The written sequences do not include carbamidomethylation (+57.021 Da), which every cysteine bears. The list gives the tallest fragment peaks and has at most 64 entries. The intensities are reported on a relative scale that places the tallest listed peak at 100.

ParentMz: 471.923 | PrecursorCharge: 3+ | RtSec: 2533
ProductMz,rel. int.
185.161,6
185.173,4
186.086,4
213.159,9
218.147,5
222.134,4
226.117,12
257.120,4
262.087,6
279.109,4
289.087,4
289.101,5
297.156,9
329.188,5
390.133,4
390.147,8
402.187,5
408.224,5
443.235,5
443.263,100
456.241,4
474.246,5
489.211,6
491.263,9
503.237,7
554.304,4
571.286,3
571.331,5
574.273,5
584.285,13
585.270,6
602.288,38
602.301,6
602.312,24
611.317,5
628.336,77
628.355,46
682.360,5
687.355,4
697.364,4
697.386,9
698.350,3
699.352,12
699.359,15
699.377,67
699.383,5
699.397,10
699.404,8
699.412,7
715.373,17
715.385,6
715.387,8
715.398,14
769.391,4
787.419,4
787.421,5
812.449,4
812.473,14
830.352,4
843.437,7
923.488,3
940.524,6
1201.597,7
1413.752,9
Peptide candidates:
1) VLTCQLAGQPQAK (99%)
PTMs: only the fixed ones; Cleavages seen: 8 of 12; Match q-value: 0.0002; Protein match: Glioma pathogenesis protein 1 (D915_007121, A0A4E0RYW8); Position in protein: 80-92; Taxon: Fasciola hepatica; Observed mass: 1412.747 Da
Fragment annotation:
| m/z | ion |
|---|---|
| 185.16 | a2 |
| 186.09 | int GQ |
| 213.16 | b2 |
| 218.15 | y2 |
| 222.13 | y4^2 |
| 226.12 | int QP |
| 262.09 | int TC |
| 297.16 | int PQA |
| 329.19 | y3-NH3 |
| 390.15 | int TCQ |
| 443.26 | y4 |
| 474.25 | b4 |
| 554.30 | y5-NH3 |
| 571.33 | y5 |
| 584.29 | b5-H2O |
| 585.27 | b5-NH3 |
| 602.30 | b5 |
| 611.32 | y6-NH3 |
| 628.34 | y6 |
| 682.36 | y7-NH3 |
| 697.36 | b6-H2O |
| 698.35 | b6-NH3 |
| 699.38 | y7 |
| 715.39 | b6 |
| 769.39 | b7-NH3 |
| 812.47 | y8 |
| 843.44 | b8 |
| 923.49 | y9-NH3 |
| 940.52 | y9 |
| 1201.60 | y11 |
| 1413.75 | p |

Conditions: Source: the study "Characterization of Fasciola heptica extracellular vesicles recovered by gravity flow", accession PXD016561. The sample originates from Fasciola hepatica. Recorded for this sample: material: extracellular vesicles from excretory-secretory products; time: adult stage, 5 h culture; extract: gravity flow dialysis isolation. The protein sample was treated with trypsin for digestion.